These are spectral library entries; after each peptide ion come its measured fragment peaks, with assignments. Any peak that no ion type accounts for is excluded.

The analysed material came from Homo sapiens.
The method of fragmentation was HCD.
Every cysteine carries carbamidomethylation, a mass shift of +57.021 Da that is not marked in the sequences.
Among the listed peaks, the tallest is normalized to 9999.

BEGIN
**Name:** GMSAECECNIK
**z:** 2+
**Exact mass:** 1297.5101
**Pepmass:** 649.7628
picco 102.055: 1533 <Imm-E>
picco 104.053: 1109 <Imm-M>
picco 129.103: 2186 <y1-H2O>
picco 130.086: 1593 <y1-NH3>
picco 131.082: 3736 <int. SA-CO>
picco 133.043: 1017 <Imm-C(cam)>
picco 141.065: 763 <int. SA-H2O>
picco 147.113: 3834 <y1>
picco 159.076: 5013 <int. SA>
picco 161.074: 9446 <a2>
picco 173.091: 772 <int. AE-CO>
picco 189.069: 7796 <b2>
picco 201.087: 962 <int. AE>
picco 258.090: 4400 <b3-H2O>
picco 260.196: 1178 <y2>
picco 270.107: 715 <int. SAE-H2O>
picco 272.069: 1246 <int. EC-H2O>
picco 275.080: 962 <int. CN>
picco 276.101: 3763 <b3>
picco 288.119: 1305 <int. SAE>
picco 290.081: 1391 <int. EC>
picco 319.143: 453 <a4>
picco 329.128: 2217 <b4-H2O>
picco 347.137: 220 <b4>
picco 357.213: 198 <y3-NH3>
picco 361.116: 284 <int. AEC>
picco 374.240: 2464 <y3>
picco 412.174: 916 <y6^2>
picco 450.108: 539 <int. CEC>
picco 458.169: 524 <b5-H2O>
picco 467.692: 203 <y7-H2O^2>
picco 476.181: 225 <b5>
picco 476.694: 622 <y7^2>
picco 512.210: 253 <y8^2>
picco 534.271: 4336 <y4>
picco 546.723: 791 <y9-H2O^2>
picco 564.155: 954 <int. CECN>
picco 645.299: 285 <y5-H2O>
picco 663.311: 3851 <y5>
picco 805.329: 255 <y6-H2O>
picco 823.344: 9999 <y6>
picco 934.374: 2127 <y7-H2O>
picco 952.385: 8941 <y7>
picco 1023.424: 4626 <y8>
picco 1110.456: 6637 <y9>
END
Posterior probability: 99%

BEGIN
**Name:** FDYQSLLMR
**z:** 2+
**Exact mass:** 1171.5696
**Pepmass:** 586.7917
picco 84.045: 238 <Imm-Q-NH3>
picco 86.097: 4768 <Imm-L/I>
picco 101.071: 818 <Imm-Q>
picco 104.053: 142 <Imm-M>
picco 120.081: 9999 <Imm-F>
picco 136.076: 7309 <Imm-Y>
picco 175.119: 1383 <y1>
picco 183.113: 110 <int. SL-H2O>
picco 201.122: 203 <int. SL>
picco 227.176: 216 <int. LL>
picco 235.108: 2575 <a2>
picco 263.103: 3427 <b2>
picco 289.134: 204 <y2-NH3>
picco 292.130: 1194 <int. YQ>
picco 306.157: 984 <y2>
picco 314.206: 115 <int. SLL>
picco 365.210: 224 <y6-H2O^2>
picco 402.219: 137 <y3-NH3>
picco 419.245: 1083 <y3>
picco 426.165: 251 <b3>
picco 446.739: 135 <y7-H2O^2>
picco 532.327: 1313 <y4>
picco 619.360: 6782 <y5>
picco 730.396: 1074 <y6-NH3>
picco 747.418: 3847 <y6>
picco 893.454: 145 <y7-NH3>
picco 910.481: 4453 <y7>
picco 1008.483: 164 <y8-NH3>
picco 1025.508: 2199 <y8>
END
Posterior probability: 99%

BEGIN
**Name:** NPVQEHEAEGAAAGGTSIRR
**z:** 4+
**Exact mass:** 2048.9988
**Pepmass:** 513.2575
picco 110.071: 588 <Imm-H>
picco 159.076: 1024 <int. GT>
picco 169.134: 926 <int. PV-CO>
picco 175.119: 1455 <y1>
picco 184.107: 534 <a2>
picco 187.071: 1568 <int. EG>
picco 195.076: 560 <b2-NH3>
picco 197.128: 265 <int. PV>
picco 201.086: 226 <int. EA>
picco 212.102: 529 <b2>
picco 228.133: 185 <int. VQ>
picco 249.097: 177 <int. EH-H2O>
picco 267.107: 191 <int. EH>
picco 294.143: 275 <b3-NH3>
picco 311.170: 557 <b3>
picco 325.187: 177 <int. PVQ>
picco 373.717: 2494 <y7^2>
picco 409.235: 3105 <y8^2>
picco 444.754: 4489 <y9^2>
picco 480.274: 1106 <y10^2>
picco 484.746: 2837 <y19^4>
picco 484.995: 2710 <y19^4 isotope>
picco 494.917: 1307 <y15^3>
picco 508.784: 6264 <y11^2>
picco 509.000: 172 <prec-NH3^4>
picco 537.930: 511 <y16^3>
picco 564.294: 565 <y12-H2O^2>
picco 573.305: 3496 <y12^2>
picco 580.618: 677 <y17^3>
picco 600.310: 9999 <y13-NH3^2>
picco 608.824: 4836 <y13^2>
picco 613.642: 2008 <y18^3>
picco 645.994: 941 <y19^3>
picco 664.341: 281 <y14-H2O^2>
picco 673.341: 2131 <y14^2>
picco 705.332: 186 <b6>
picco 729.398: 513 <y7-NH3>
picco 741.874: 1102 <y15^2>
picco 806.400: 864 <y16^2>
picco 870.427: 496 <y17^2>
END
Posterior probability: 99%

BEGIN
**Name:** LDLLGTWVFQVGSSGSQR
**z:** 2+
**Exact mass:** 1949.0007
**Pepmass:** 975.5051
picco 157.096: 316 <int. VG>
picco 159.091: 802 <Imm-W>
picco 175.071: 684 <int. SS>
picco 175.119: 1211 <y1>
picco 199.179: 1045 <int. LL-CO>
picco 201.124: 1396 <a2>
picco 227.175: 1198 <int. LL>
picco 228.133: 1124 <int. QV>
picco 229.118: 2168 <b2>
picco 314.207: 306 <a3>
picco 342.202: 3830 <b3>
picco 399.221: 831 <int. DLLG>
picco 447.230: 789 <y4>
picco 534.260: 1000 <y5>
picco 595.337: 333 <b6-H2O>
picco 613.352: 412 <b6>
picco 621.297: 1361 <y6>
picco 678.316: 8259 <y7>
picco 777.382: 3578 <y8>
picco 781.428: 1316 <b7-H2O>
picco 880.481: 825 <b8-H2O>
picco 888.417: 804 <y9-NH3>
picco 905.444: 4193 <y9>
picco 1035.486: 709 <y10-NH3>
picco 1052.513: 9999 <y10>
picco 1151.580: 6230 <y11>
picco 1320.630: 357 <y12-NH3>
picco 1337.662: 5990 <y12>
picco 1438.711: 2464 <y13>
picco 1477.704: 883 <y14-H2O>
picco 1478.704: 985 <y14-NH3>
picco 1495.730: 5700 <y14>
picco 1608.832: 619 <y15>
END
Posterior probability: 99%